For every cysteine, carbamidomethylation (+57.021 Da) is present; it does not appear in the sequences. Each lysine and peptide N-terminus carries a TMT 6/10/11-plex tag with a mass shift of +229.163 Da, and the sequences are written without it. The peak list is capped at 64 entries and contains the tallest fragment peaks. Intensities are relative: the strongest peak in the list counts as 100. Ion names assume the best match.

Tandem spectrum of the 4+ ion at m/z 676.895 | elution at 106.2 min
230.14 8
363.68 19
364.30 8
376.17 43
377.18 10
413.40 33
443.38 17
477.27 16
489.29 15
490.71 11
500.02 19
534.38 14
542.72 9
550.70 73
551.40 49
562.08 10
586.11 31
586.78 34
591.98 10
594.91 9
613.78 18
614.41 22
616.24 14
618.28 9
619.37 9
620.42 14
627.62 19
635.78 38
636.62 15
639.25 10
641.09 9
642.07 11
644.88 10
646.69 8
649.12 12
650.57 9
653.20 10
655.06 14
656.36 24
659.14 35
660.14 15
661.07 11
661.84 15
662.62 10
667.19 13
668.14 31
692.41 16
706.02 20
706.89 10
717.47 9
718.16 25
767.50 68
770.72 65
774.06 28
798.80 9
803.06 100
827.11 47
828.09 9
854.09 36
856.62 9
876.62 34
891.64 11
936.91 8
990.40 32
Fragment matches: {"376.17": "y_1", "413.40": "y_5 2+", "774.06": "y_11 2+", "854.09": "y_12 2+", "718.16": "b_11 2+", "767.50": "b_12 2+", "803.06": "b_13 2+", "876.62": "b_14 2+", "990.40": "b_16 2+", "692.41": "y_10 2+ or y_16 3+", "377.18": "y_1 M+1"}
Candidate peptides:
#1 ALSELAALCYLVAFQVPRPK, 99%
Mods: only the fixed ones
Matched intensity: 31%
Protein: E3 SUMO-protein ligase RanBP2 (Ranbp2, Q9ERU9)
Protein positions: 311-330
Precursor neutral mass: 2703.551 Da
Stretches of unproven order: A1-L8, Y10-L11, P17-P19

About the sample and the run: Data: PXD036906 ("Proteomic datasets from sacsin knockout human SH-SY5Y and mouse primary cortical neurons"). The sample comes from Mus musculus. The digestion used trypsin. Acquired with CID fragmentation. Fragment masses are of low resolution, good to about 0.5 m/z.